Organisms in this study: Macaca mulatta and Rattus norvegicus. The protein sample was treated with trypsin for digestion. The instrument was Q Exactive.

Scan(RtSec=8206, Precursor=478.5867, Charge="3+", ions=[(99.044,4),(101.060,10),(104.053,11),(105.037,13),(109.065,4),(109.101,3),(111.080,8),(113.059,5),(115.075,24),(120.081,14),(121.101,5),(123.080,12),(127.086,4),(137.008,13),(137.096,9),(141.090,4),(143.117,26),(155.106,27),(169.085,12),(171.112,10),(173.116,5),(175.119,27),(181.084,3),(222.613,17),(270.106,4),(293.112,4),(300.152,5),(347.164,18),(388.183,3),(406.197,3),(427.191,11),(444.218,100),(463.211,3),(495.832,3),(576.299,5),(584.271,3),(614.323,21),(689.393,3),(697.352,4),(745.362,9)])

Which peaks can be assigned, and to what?
y1 +R (175.119) | y3 +GD (347.164) | y4 +P (444.218) | y4^2+ (222.613) | y6 +GI (614.323) | y7 +M (745.362) | b2 +AV (171.112) | b3 +E (300.152) | b4 +Y (463.211) | b5 +L (576.299) | y4-NH3 (427.191) | a2 (143.117) | int. PGD (270.106) | int. EY (293.112) | int. EYL-H2O (388.183) | int. EYL (406.197) | imm(M) (104.053)

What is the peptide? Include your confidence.
1. AVEYLLMGIPGDR 99%

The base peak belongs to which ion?
That's y4 at m/z 444.218, in other words the last 4 residues (PGDR), charge 1+.

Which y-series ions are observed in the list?
y1, y3, y4, y6 and y7.